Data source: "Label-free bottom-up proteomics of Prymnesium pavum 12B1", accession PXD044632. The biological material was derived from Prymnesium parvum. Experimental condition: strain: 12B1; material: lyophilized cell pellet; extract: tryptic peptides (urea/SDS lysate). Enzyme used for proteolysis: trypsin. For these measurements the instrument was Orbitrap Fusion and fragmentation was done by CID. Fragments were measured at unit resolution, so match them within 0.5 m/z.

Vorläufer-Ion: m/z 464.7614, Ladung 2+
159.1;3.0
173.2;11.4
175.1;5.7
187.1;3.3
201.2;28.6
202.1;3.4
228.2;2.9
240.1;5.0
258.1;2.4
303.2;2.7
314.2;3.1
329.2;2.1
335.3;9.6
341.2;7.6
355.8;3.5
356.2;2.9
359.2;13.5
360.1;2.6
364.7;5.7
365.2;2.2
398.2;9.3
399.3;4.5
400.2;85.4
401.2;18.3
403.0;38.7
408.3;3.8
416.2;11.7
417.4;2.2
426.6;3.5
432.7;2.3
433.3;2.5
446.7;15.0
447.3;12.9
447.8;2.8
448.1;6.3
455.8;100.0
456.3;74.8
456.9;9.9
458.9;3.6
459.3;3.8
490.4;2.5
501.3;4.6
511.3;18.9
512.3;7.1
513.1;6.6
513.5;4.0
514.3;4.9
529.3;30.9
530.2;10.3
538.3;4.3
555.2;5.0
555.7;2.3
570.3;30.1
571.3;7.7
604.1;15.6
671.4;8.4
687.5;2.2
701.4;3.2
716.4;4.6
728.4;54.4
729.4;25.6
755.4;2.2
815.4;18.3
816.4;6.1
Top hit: ISGTGLPQR
Confidence: confident, 99%
Modifications: none; Precursor mass error: -6.0 ppm; Bonds covered: 8 of 8; Protein's organism: Prymnesium parvum; Precursor neutral mass: 927.508 Da
Peak labels: 173.2 is a2, 175.1 is y1, 201.2 is b2, 240.1 is b3-H2O, 258.1 is b3, 303.2 is y2, 341.2 is b4-H2O, 359.2 is b4, 360.1 is b4 isotope, 364.7 is y7^2+, 398.2 is b5-H2O, 400.2 is y3, 401.2 is y3 isotope, 416.2 is b5, 417.4 is b5 isotope, 455.8 is parent-H2O^2+, 501.3 is a6, 511.3 is b6-H2O, 512.3 is b6-H2O isotope, 529.3 is b6, 530.2 is b6 isotope, 570.3 is y5, 571.3 is y5 isotope, 671.4 is y6, 728.4 is y7, 729.4 is y7 isotope, 815.4 is y8, 816.4 is y8 isotope